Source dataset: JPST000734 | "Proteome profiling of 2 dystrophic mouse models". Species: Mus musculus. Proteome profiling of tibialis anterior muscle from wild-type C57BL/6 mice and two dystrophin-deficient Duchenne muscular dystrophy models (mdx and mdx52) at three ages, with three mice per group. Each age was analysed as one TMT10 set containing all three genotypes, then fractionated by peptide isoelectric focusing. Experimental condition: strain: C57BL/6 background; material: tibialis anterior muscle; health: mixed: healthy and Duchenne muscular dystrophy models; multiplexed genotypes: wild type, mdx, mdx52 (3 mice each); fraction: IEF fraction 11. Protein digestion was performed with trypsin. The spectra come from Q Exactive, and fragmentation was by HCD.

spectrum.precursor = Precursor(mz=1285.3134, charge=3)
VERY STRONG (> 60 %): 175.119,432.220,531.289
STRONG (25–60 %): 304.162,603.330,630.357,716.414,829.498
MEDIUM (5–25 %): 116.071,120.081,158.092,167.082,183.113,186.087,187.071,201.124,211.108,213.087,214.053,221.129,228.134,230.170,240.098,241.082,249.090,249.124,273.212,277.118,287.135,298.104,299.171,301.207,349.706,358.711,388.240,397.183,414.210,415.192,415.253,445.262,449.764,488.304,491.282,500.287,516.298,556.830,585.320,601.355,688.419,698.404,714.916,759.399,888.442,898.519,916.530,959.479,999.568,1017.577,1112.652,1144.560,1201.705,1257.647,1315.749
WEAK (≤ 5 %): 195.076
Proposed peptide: (tmt)-ASGASILSTLANLEGEETFEVTM(ox)LGQAEEVVQER (0.99)
Formula: C161[13C]4H270N41[15N]O61S | Calculated monoisotopic mass: 3852.9142 Da | Precursor error: +1.1 ppm | Intensity explained: 85% | Bonds covered: 21 of 33 | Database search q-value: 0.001 | Protein match: T-complex protein 1 subunit alpha (Tcp1, P11983) | Protein positions: 322-355 | Taxon: Mus musculus | Observed mass: 3852.918 Da
Peak assignments:
ion	m/z
imm F	120.081
y1-NH3	158.092
y1	175.119
internal SI-H2O	183.113
internal AN	186.087
internal EG	187.071
internal SI	201.124
internal TF-CO	221.129
internal NL	228.134
cleaved tag	230.170
internal TM(ox)	249.090
internal TF	249.124
a1	273.212
internal FE	277.118
y2-NH3	287.135
internal LAN	299.171
b1	301.207
y2	304.162
b2	388.240
y3-H2O	414.210
y3-NH3	415.192
internal ILST	415.253
y3	432.220
b3	445.262
a4	488.304
b4	516.298
y4	531.289
b5-H2O	585.320
b5	603.330
y5	630.357
a6	688.419
b6-H2O	698.404
b6	716.414
y6	759.399
b7	829.498
y7	888.442
b8-H2O	898.519
b8	916.530
y8	959.479
b9-H2O	999.568
b9	1017.577
b10-H2O	1112.652
y10	1144.560
b11	1201.705
y11	1257.647
b12	1315.749